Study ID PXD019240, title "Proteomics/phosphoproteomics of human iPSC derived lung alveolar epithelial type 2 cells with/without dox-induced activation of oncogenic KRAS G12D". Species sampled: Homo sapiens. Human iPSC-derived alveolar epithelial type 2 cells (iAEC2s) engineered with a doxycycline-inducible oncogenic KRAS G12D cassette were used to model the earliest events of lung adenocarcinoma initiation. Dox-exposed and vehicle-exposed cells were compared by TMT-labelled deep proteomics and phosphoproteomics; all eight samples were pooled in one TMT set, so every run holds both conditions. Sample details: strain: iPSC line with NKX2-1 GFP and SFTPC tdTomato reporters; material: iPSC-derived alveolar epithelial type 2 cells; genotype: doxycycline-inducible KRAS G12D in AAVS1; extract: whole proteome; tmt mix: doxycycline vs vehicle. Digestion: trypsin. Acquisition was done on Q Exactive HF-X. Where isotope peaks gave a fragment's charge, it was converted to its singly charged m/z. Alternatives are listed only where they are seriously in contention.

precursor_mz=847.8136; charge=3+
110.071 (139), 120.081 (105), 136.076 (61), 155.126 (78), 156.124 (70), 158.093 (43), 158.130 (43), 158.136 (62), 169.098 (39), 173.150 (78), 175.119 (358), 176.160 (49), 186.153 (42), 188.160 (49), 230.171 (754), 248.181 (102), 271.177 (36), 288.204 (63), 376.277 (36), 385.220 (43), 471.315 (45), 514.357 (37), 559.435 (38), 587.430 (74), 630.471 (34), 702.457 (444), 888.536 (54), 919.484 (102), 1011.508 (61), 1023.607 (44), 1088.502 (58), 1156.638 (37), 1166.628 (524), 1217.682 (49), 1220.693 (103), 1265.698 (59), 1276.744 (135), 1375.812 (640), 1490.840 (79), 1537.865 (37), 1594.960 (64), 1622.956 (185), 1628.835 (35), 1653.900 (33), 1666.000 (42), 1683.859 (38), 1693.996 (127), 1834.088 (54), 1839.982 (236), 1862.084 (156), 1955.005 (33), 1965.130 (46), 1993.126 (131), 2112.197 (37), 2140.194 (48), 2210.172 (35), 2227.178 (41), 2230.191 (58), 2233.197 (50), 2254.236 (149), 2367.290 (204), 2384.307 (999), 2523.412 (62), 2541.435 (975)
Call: [TMT6plex]-K[TMT6plex]DWYDVK[TMT6plex]APAMFNIR
How sure: secure, 99%
Alternatives: none in contention
Modifications: a TMT 6/10/11-plex tag on the N-terminus, a TMT 6/10/11-plex tag on K1 and a TMT 6/10/11-plex tag on K7
Monoisotopic mass: 2540.4182 Da
Bonds covered: 13 of 14
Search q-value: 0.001
Protein's organism: Homo sapiens
Observed mass: 2540.419 Da
Residues the ladder does not order: P9-A10
Fragment assignments:
- 120.081: immonium F
- 136.076: immonium Y
- 158.093: y(1)-17
- 169.098: int AP
- 175.119: y(1)
- 230.171: cleaved tag
- 271.177: y(2)-17
- 288.204: y(2)
- 385.220: y(3)-17
- 559.435: a(1)
- 587.430: b(1)
- 702.457: b(2)
- 888.536: b(3)
- 919.484: y(8)
- 1166.628: b(5)
- 1265.698: b(6)
- 1276.744: y(9)
- 1375.812: y(10)
- 1490.840: y(11)
- 1594.960: a(7)
- 1622.956: b(7)
- 1653.900: y(12)
- 1666.000: a(8)
- 1693.996: b(8)
- 1834.088: a(10)
- 1839.982: y(13)
- 1862.084: b(10)
- 1955.005: y(14)
- 1965.130: a(11)
- 1993.126: b(11)
- 2112.197: a(12)
- 2140.194: b(12)
- 2254.236: b(13)
- 2541.435: precursor